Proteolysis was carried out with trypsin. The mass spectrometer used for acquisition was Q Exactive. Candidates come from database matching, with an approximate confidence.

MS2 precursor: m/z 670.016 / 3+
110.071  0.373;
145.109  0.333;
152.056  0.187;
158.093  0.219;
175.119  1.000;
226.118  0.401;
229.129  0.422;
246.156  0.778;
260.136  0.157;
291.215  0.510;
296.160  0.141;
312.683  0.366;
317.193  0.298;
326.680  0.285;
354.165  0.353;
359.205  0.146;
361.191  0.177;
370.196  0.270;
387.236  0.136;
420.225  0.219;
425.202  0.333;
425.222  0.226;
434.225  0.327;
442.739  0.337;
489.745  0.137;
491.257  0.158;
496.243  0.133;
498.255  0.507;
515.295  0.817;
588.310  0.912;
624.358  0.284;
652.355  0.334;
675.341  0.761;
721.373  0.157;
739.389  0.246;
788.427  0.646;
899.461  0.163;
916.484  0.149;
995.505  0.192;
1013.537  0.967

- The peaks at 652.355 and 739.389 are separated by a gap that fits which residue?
  Spacing 87.034 -> serine (S), residue mass 87.032.

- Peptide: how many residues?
  The peptide has 17 residues.

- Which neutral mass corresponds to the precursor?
  First m/z − 1.00728, then × 3: 2007.026 Da.

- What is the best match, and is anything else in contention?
  [iTRAQ4plex]-LEQHSQQPQLSPATSGR
Conf.: 99%

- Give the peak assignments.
  - y1, 175.119
- y10, 1013.537
- y6, 588.310
- b3, 515.295
- y7, 675.341
- y8, 788.427
- b7++, 498.255
- internal-QP, 226.118
- imm H, 110.071
- b4, 652.355
- whole tag, 145.109
- b6++, 434.225
- b4++, 326.680
- a4, 624.358
- b5++, 370.196
- b5, 739.389
- b6-H2O++, 425.222
- y1-NH3, 158.093
- b7, 995.505
- b5-H2O++, 361.191
- y9-NH3, 899.461
- y5, 491.257
- b5-H2O, 721.373
- y9, 916.484
- b7-NH3++, 489.745
- b2, 387.236

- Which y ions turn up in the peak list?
  y1, y5, y6, y7, y8, y9 and y10.

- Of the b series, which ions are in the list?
  b2, b3, b4, b5, b6 and b7.